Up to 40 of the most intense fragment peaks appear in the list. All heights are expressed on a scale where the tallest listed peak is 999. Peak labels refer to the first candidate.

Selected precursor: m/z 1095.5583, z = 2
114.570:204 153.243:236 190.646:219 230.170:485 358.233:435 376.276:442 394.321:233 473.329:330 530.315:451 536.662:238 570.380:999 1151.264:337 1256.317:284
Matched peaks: [(376.276, "y1"), (473.329, "y2"), (570.380, "y3"), (358.233, "b1"), (530.315, "b3"), (230.170, "whole tag")]
Proposed peptide: (+229.16)-QATVSWDSGGSDEAPPK(+229.16)
Certainty: fairly high, 90%
Not ruled out: nothing close
Modified residues: a TMT 6/10/11-plex tag on the N-terminus and a TMT 6/10/11-plex tag on K17
Measured neutral mass: 2189.102 Da
Order not fixed by the main ion series: A2-T3, V4-A14

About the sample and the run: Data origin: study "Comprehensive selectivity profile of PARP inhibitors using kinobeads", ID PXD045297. Organism(s): Homo sapiens. Sample details: material: lysate mix of HEK293, K-562, HepG2 cells and placenta; method: kinobeads pull-down, TMT labelled. The peptides come from proteins digested with trypsin.